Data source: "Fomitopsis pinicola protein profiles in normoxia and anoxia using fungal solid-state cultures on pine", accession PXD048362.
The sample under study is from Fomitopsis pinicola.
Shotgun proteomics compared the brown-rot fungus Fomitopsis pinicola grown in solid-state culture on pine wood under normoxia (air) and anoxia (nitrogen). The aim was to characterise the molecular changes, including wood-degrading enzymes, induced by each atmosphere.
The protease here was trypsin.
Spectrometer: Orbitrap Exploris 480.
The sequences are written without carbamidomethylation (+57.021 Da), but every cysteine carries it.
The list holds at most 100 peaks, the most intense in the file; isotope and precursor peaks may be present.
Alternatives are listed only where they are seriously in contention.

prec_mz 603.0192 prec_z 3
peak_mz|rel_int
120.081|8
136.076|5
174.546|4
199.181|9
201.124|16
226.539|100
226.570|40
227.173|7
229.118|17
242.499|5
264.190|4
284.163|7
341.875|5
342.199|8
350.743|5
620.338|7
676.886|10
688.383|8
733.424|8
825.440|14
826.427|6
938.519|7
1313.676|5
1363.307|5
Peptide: DLLLISTLLHQSQAVR (0.90)
Modified residues: none
Monoisotopic mass: 1806.0363 Da
Error: -0.3 ppm
Share of listed intensity explained: 30%
Backbone bonds with an ion: 7 of 15
Source protein: Signal recognition particle subunit SRP68 (FOMPIDRAFT_1051844, S8FI71)
Position in protein: 396-411
Measured neutral mass: 1806.036 Da
Peaks accounted for: 229.118 is b2 | 201.124 is a2 | 825.440 is y7 | 676.886 is y12(2+) | 342.199 is b3 | 733.424 is y13(2+) | 688.383 is y6 | 938.519 is y8 | 620.338 is y11(2+)